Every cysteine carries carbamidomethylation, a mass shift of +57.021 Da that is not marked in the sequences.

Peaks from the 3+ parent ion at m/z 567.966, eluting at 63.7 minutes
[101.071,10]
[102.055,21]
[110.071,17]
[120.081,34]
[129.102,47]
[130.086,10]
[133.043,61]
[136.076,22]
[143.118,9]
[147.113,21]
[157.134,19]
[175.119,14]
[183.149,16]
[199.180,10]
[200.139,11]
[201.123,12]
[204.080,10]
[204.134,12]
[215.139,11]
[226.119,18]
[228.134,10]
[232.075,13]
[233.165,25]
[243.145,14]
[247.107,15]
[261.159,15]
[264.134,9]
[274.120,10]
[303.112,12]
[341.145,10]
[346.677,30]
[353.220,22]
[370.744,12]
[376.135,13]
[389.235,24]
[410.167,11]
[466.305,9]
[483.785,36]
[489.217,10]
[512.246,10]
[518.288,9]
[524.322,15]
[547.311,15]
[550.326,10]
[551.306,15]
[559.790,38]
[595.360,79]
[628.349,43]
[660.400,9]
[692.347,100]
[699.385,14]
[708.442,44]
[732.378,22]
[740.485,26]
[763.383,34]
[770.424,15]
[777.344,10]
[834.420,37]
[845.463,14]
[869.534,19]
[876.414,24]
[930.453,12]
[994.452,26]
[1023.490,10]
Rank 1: NKPIAAICAAPMM[Oxidation]LGK, probability 55%; or NKPIAAICAAPM[Oxidation]MLGK, probability 40%
Protein match: DJ-1 family protein (DWX27_21460, A0A3E4KY99)
Residues: 96-111
Protein's organism: Bacteroides intestinalis
Observed mass: 1700.876 Da
Ions assigned for the leading candidate: 129.102 -> y1-H2O | 130.086 -> y1-NH3 | 133.043 -> immonium C(cam) | 147.113 -> y1 | 204.134 -> y2 | 226.119 -> b2-NH3 | 243.145 -> b2 | 303.112 -> internal CAA | 346.677 -> y6 2+ | 353.220 -> internal PIAA | 376.135 -> internal PMM[Oxidation] | 466.305 -> internal PIAAI | 489.217 -> y9-NH3 2+ | 524.322 -> b5 | 595.360 -> b6 | 628.349 -> y6-CH4SO | 692.347 -> y6 | 699.385 -> y7-CH4SO | 708.442 -> b7 | 763.383 -> y7 | 770.424 -> y8-CH4SO | 834.420 -> y8 | 930.453 -> y9-CH4SO | 994.452 -> y9

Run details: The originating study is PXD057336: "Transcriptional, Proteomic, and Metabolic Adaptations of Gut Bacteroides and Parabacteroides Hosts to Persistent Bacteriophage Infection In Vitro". Protease: trypsin. MS2 spectra: HCD, acquired on Orbitrap Exploris 480.